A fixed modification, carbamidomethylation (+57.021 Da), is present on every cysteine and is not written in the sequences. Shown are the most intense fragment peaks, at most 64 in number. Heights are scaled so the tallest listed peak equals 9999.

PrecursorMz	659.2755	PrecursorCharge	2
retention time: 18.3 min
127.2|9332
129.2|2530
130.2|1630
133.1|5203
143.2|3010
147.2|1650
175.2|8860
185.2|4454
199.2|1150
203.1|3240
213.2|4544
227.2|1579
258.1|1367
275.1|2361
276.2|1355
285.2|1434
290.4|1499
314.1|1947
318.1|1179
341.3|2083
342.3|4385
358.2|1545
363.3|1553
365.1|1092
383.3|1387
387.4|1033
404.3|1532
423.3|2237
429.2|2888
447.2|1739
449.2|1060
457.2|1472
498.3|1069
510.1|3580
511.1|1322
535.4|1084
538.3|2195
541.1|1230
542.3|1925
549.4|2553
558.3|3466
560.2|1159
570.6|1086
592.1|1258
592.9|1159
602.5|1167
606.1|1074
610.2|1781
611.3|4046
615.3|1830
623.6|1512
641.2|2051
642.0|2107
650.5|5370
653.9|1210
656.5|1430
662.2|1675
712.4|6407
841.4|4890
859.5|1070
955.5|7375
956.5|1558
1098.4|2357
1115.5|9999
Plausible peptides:
- AMCNETTSFEK, confident
Modified residues: only the fixed ones
Calculated monoisotopic mass: 1316.5377 Da
Precursor mass error: -0.9 ppm
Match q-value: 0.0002
Taxon: Homo sapiens
Neutral mass: 1316.536 Da
Residues the ladder does not order: A1-M2
Assigned peaks:
147.2	y_1
276.2	y_2
423.3	y_3
510.1	y_4
611.3	y_5
712.4	y_6
841.4	y_7
955.5	y_8
1115.5	y_9
558.3	y_9 2+
203.1	b_2
363.3	b_3
129.2	y_1-H2O
175.2	a_2
449.2	a_4
650.5	precursor-H2O 2+
511.1	y_4 isotope
956.5	y_8 isotope

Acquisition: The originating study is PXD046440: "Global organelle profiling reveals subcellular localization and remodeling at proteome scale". Species in the dataset: Homo sapiens and Human coronavirus OC43. Conditions of this sample: strain: HEK293; material: cells. Proteins were proteolysed with trypsin. Mass spectrometer Orbitrap Fusion Lumos, fragmentation HCD. Low-resolution MS/MS; allow 0.5 m/z on fragment masses.